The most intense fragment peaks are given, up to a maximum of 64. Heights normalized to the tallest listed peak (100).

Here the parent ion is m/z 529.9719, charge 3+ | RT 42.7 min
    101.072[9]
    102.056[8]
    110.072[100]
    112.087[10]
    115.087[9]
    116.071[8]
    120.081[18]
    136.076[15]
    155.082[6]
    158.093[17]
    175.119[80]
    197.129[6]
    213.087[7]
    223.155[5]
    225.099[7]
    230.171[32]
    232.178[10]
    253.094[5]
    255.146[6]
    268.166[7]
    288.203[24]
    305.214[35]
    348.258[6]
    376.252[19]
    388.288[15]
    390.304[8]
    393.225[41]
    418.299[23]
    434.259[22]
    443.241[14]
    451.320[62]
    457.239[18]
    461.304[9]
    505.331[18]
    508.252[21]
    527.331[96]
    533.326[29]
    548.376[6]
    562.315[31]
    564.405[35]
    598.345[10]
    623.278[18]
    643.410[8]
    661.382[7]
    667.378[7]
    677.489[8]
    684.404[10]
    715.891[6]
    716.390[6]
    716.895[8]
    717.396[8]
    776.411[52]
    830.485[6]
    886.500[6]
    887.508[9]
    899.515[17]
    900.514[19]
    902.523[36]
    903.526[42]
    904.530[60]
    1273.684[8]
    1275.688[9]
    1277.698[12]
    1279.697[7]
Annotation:
175.119  y(1) +R
393.225  y(3) +FA
508.252  y(4) +D
623.278  y(5) +D
418.299  b(1) +[+304.2071]-L
598.345  b(5)++
158.093  y(1)-NH3
390.304  a(1)
112.087  imm(R-NH3)
120.081  imm(F)
305.214  tag ion
Shortlist:
- [+304.2071]-LK[+304.2071]DDDFAR (0.98)
Mods: a TMTpro tag on the N-terminus and a TMTpro tag on K2
Formula: C58[13C]14H116N14[15N]4O21
Calculated monoisotopic mass: 1586.8914 Da
Error: +1.6 ppm
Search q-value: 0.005
Neutral mass: 1586.894 Da
Residues whose order the peaks leave open: K2-D3, F6-A7

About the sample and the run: The sample was taken from Arabidopsis thaliana. Enzyme used for proteolysis: trypsin. The mass spectrometer used was Q Exactive HF, with HCD as the fragmentation method.